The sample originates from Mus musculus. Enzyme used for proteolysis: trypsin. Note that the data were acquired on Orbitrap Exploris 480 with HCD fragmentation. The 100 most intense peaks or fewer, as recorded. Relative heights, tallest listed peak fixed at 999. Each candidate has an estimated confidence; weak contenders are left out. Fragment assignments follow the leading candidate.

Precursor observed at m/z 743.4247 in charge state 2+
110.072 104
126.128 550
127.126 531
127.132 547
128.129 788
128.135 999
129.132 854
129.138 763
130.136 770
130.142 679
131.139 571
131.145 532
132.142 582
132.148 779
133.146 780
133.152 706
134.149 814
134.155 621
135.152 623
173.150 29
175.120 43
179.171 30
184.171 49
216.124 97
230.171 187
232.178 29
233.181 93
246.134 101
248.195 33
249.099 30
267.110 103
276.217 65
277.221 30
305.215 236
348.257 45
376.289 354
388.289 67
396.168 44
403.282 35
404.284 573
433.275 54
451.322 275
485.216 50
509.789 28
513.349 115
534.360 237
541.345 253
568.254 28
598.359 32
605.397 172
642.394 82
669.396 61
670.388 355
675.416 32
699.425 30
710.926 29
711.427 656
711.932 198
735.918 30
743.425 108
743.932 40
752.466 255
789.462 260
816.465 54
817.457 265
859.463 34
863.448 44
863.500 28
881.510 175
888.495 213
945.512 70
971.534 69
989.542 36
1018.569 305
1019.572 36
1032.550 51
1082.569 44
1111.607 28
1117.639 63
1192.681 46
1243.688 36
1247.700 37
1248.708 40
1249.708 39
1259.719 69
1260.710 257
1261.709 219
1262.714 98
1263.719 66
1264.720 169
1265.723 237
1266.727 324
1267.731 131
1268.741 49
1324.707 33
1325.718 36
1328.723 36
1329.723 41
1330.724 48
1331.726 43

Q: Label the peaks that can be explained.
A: 110.072 is imm H, 126.128 is reporter ion, 127.126 is reporter ion, 127.132 is reporter ion, 128.129 is reporter ion, 128.135 is reporter ion, 129.132 is reporter ion, 129.138 is reporter ion, 130.136 is reporter ion, 130.142 is reporter ion, 131.139 is reporter ion, 131.145 is reporter ion, 132.142 is reporter ion, 132.148 is reporter ion, 133.146 is reporter ion, 133.152 is reporter ion, 134.149 is reporter ion, 134.155 is reporter ion, 135.152 is reporter ion, 305.215 is tag ion, 376.289 is a1, 404.284 is b1, 451.322 is y1, 485.216 is HEFA internal, 513.349 is a2, 534.360 is y2-CH4SO, 541.345 is b2, 598.359 is y2, 605.397 is y3-CH4SO, 642.394 is a3, 669.396 is y3, 670.388 is b3, 711.427 is p-CH4SO^2, 711.932 is p-CH4SO^2 isotope, 743.425 is p^2, 743.932 is p^2 isotope, 752.466 is y4-CH4SO, 789.462 is a4, 816.465 is y4, 817.457 is b4, 881.510 is y5-CH4SO, 888.495 is b5, 945.512 is y5, 971.534 is b6-CH4SO, 1018.569 is y6-CH4SO, 1019.572 is y6-CH4SO isotope, 1082.569 is y6

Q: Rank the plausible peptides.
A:
1. [+304.2071]-VHEFAM[+15.9949]K[+304.2071] (confidence 99%)

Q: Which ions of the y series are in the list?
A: y1, y2, y3, y4, y5 and y6.

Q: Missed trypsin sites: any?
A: None present.

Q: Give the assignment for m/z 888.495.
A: The peak at m/z 888.495 is assigned to b5, which represents the first 5 residues (VHEFA), charge 1+.